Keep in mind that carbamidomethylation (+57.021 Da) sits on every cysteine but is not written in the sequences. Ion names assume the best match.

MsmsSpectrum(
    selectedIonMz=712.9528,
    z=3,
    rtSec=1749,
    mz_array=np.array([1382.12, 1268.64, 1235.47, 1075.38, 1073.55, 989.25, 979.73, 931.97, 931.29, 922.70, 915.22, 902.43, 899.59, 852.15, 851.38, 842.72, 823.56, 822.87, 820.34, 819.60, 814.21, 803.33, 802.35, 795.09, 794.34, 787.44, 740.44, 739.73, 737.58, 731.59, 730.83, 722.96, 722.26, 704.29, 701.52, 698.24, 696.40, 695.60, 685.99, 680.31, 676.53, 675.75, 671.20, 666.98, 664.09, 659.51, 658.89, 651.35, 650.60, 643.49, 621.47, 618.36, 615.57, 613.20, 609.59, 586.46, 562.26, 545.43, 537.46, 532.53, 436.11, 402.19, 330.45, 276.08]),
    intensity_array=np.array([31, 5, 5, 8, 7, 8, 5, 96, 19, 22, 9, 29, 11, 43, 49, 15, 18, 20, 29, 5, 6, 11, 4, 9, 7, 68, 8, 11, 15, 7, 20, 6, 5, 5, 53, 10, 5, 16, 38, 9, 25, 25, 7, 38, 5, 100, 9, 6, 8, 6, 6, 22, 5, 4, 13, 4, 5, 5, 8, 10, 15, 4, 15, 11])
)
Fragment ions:
| m/z | ion |
|---|---|
| 276.08 | b2 |
| 330.45 | y5²⁺ |
| 436.11 | b3 |
| 537.46 | y10²⁺ |
| 562.26 | y4 |
| 618.36 | b11²⁺ |
| 659.51 | y12²⁺ or y5 |
| 664.09 | b6 |
| 666.98 | b12-H2O²⁺ |
| 675.75 | b12²⁺ |
| 704.29 | b13²⁺ |
| 730.83 | b14-H2O²⁺ |
| 737.58 | y13²⁺ |
| 739.73 | b14²⁺ |
| 787.44 | y7 |
| 794.34 | y14²⁺ |
| 802.35 | b7-H2O |
| 803.33 | b7-NH3 |
| 820.34 | b7 |
| 822.87 | y15²⁺ |
| 851.38 | y16²⁺ |
| 902.43 | y8 |
| 931.29 | y17²⁺ |
| 989.25 | y18²⁺ |
| 1073.55 | y10 |
| 1235.47 | b11 |
Assignment: CDCGGNRPM(ox)GNN(deam)GAPCNIR
Confidence in the match: likely, 75%
Alternatives: CDCGGNRP(ox)MGNN(deam)GAPCNIR (long shot, 25%)
Source protein: Spider venom protein (NPIL_327901, A0A8X6UKS0)
Residues: 101-119
Taxon: Nephila pilipes

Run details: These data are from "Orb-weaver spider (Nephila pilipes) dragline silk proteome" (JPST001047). The sample was prepared from Nephila pilipes. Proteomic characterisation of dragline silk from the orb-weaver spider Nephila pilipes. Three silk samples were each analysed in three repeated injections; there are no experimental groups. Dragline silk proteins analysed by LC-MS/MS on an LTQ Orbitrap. Sample conditions: material: dragline silk. The digesting enzyme was trypsin. The mass spectrometer used for acquisition was LTQ Orbitrap. Fragment masses are of low resolution, good to about 0.5 m/z.